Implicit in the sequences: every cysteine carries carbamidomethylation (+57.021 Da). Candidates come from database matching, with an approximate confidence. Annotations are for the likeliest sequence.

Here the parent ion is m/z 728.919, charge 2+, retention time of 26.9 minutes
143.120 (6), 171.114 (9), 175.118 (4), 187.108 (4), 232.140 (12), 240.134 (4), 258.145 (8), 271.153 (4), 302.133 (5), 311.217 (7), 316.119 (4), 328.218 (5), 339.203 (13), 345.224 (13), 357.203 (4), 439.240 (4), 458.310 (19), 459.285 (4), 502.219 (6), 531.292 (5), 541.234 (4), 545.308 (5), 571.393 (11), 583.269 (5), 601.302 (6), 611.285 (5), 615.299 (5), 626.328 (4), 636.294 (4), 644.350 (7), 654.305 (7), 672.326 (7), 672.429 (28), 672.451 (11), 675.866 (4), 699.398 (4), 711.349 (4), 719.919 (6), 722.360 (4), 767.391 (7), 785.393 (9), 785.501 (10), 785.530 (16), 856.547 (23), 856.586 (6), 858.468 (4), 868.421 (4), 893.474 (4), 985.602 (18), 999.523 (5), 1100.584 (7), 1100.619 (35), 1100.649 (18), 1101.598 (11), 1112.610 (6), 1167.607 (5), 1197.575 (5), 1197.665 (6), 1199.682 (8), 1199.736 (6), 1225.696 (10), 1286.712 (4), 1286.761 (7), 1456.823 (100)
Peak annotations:
m/z 143.12: a2
m/z 171.11: b2
m/z 175.12: y1
m/z 187.11: internal SV
m/z 232.14: y2
m/z 240.13: b3-H2O
m/z 258.15: b3
m/z 302.13: internal SVD
m/z 328.22: internal ITL
m/z 339.20: b4-H2O
m/z 345.22: y3
m/z 357.20: b4
m/z 458.31: y4
m/z 571.39: y5
m/z 583.27: b6-H2O
m/z 601.30: b6
m/z 654.31: b7-H2O
m/z 672.33: b7
m/z 672.45: y6
m/z 719.92: parent-H2O 2+
m/z 767.39: b8-H2O
m/z 785.39: b8
m/z 785.53: y7
m/z 856.55: y8
m/z 868.42: b9-H2O
m/z 985.60: y9
m/z 999.52: b10
m/z 1100.62: y10
m/z 1112.61: b11
m/z 1199.68: y11
m/z 1225.70: b12
m/z 1286.71: y12
m/z 1456.82: parent
Candidate sequences:
1. GLSVDEAITLLLGR: 0.99
Modified residues: none; Backbone bonds with an ion: 12 of 13; Observed mass: 1455.823 Da; Order not shown by the fragments: G1-L2

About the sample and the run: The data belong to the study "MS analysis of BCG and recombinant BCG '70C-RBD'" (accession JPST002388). Proteolytic enzyme: trypsin. Spectrometer: TripleTOF 5600.